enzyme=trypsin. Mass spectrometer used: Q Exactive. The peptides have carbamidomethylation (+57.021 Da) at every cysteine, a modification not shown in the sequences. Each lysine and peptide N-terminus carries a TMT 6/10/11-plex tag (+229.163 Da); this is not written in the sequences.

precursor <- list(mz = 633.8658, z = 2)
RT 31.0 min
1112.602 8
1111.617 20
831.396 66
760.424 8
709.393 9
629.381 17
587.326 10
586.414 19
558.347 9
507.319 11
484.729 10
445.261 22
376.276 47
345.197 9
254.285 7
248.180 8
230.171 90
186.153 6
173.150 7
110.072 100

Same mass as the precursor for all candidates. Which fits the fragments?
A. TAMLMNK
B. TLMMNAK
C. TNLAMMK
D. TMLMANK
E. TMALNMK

Answer: C
Looking at matched b and y ions, we get 1 for A, 1 for B, 7 for C, 1 for D and 3 for E.

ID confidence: near certain
Fragment ions: 230.17 = whole tag, 376.28 = y1+, 445.26 = b2+, 507.32 = y2+, 558.35 = b3+, 629.38 = b4+, 709.39 = y4+, 760.42 = b5+